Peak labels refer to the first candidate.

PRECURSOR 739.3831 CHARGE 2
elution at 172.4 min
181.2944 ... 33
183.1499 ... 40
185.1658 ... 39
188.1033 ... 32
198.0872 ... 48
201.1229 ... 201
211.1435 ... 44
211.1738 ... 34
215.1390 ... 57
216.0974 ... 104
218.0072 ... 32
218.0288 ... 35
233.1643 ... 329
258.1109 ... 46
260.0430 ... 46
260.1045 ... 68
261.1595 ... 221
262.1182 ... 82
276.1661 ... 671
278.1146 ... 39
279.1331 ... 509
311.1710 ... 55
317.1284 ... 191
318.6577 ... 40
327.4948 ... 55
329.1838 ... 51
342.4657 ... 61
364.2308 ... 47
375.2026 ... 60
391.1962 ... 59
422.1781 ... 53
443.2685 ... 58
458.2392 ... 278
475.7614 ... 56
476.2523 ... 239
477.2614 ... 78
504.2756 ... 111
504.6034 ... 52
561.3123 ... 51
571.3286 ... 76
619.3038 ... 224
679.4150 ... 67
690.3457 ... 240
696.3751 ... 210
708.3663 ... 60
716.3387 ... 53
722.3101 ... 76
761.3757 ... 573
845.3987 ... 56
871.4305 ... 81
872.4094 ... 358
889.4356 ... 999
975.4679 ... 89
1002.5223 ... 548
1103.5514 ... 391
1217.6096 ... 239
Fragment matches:
276.1661	y2 +TR
391.1962	y3 +D
504.2756	y4 +I
619.3038	y5 +D
690.3457	y6 +A
761.3757	y7 +A
889.4356	y8 +Q
1002.5223	y9 +I
1217.6096	y11 +NT
261.1595	b2 +LF
375.2026	b3 +N
476.2523	b4 +T
871.4305	y8-H2O
872.4094	y8-NH3
458.2392	b4-H2O
571.3286	b5-H2O
233.1643	a2
188.1033	int. NT-CO
198.0872	int. NT-H2O
215.1390	int. TI
216.0974	int. NT
262.1182	int. FN
311.1710	int. NTI-H2O
329.1838	int. NTI
Call: LFNTIQAADIDTR - 99%
Monoisotopic mass: 1476.7573 Da
Precursor error: -3.8 ppm
Share of listed intensity explained: 66%
Source protein: Actin-related protein 2 (ACTR2, P61160)

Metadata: In terms of species, the sample is from Homo sapiens. Sample details: material: cell lysate tryptic digest; method: 1D RP UHPLC-MS/MS, 480 min gradient. Method used for fragmentation: HCD.